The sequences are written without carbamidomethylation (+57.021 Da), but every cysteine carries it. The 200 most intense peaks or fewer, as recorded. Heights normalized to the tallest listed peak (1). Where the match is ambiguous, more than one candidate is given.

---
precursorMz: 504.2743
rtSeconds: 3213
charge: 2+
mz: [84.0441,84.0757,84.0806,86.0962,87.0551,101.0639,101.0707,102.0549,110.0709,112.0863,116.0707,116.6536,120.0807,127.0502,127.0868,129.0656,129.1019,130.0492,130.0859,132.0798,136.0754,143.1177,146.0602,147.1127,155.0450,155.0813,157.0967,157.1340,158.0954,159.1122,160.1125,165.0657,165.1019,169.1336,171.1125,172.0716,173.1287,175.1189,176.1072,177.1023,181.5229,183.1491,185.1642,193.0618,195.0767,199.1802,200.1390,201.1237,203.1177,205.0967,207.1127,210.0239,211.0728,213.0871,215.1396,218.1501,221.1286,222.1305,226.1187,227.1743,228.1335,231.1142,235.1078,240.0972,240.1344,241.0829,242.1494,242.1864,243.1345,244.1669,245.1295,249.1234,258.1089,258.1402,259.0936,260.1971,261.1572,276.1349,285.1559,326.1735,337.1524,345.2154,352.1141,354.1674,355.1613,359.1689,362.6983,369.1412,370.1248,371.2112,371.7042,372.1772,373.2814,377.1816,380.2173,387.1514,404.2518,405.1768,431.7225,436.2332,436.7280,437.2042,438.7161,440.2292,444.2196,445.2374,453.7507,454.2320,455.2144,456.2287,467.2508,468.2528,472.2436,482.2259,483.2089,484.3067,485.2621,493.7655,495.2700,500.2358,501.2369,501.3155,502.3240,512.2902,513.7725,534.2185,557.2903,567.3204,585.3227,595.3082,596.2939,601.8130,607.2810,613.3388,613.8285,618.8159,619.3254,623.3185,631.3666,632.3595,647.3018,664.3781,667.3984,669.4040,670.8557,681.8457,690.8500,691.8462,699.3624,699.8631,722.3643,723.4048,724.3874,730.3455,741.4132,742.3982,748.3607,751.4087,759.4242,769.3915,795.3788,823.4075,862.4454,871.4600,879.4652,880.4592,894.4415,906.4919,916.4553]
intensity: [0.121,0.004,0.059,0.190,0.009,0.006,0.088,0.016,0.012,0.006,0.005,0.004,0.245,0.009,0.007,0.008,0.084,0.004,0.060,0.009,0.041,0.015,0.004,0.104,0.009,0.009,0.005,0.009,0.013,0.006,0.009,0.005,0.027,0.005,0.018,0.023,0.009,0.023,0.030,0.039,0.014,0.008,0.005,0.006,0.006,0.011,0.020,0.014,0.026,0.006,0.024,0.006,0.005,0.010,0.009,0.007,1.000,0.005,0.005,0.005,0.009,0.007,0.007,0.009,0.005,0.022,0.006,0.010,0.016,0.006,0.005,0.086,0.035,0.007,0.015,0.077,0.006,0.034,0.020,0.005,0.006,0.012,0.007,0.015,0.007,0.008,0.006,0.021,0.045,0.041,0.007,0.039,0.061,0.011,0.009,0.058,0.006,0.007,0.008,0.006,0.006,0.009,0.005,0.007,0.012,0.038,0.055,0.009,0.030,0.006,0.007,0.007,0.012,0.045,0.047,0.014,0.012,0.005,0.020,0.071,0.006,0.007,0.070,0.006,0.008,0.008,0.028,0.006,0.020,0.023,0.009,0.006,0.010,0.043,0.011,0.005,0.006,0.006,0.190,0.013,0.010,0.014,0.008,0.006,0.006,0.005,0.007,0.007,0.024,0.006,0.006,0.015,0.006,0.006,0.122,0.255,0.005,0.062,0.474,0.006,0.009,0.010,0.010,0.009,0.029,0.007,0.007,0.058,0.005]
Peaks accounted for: 147.1127 -> y1 +K, 260.1971 -> y2 +L, 373.2814 -> y3 +L, 502.3240 -> y4 +E, 631.3666 -> y5 +E, 759.4242 -> y6 +Q, 380.2173 -> y6 2+, 906.4919 -> y7 +F, 453.7507 -> y7 2+, 249.1234 -> b2 +TF, 377.1816 -> b3 +Q, 129.1019 -> y1-H2O, 130.0859 -> y1-NH3, 242.1864 -> y2-H2O, 741.4132 -> y6-H2O, 742.3982 -> y6-NH3, 371.2112 -> y6-H2O 2+, 371.7042 -> y6-NH3 2+, 445.2374 -> y7-NH3 2+, 231.1142 -> b2-H2O, 359.1689 -> b3-H2O, 730.3455 -> b6-H2O, 221.1286 -> a2, 495.2700 -> precursor-H2O 2+, 199.1802 -> int(LL-CO), 215.1396 -> int(EL-CO), 227.1743 -> int(LL), 240.0972 -> int(QE-H2O), 241.0829 -> int(EE-H2O), 243.1345 -> int(EL), 258.1089 -> int(QE), 259.0936 -> int(EE), 276.1349 -> int(FQ), 354.1674 -> int(EEL-H2O), 369.1412 -> int(QEE-H2O), 372.1772 -> int(EEL), 387.1514 -> int(QEE), 405.1768 -> int(FQE), 485.2621 -> int(EELL), 500.2358 -> int(QEEL), 534.2185 -> int(FQEE), 84.0441 -> Imm-E-H2O, 84.0806 -> Imm-K-NH3, 86.0962 -> Imm-L/I, 101.0707 -> Imm-Q, 102.0549 -> Imm-E, 120.0807 -> Imm-F, 222.1305 -> a2 isotope, 501.2369 -> int(QEEL) isotope
Sequence: TFQEELLK
ID confidence: confident, 99%
Runners-up: -
Mods: none
Chemical formula: C46H74N10O15
Monoisotopic mass: 1006.5335 Da
Intensity explained: 74%
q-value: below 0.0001
Organism: Pisum sativum

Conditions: Sample: Lathyrus oleraceus. Conditions of this sample: material: chloroplast membrane fraction; extract: sucrose gradient membrane fraction, in-gel tryptic digest. The proteins had been digested by trypsin. Mass spectrometer used: Orbitrap Eclipse.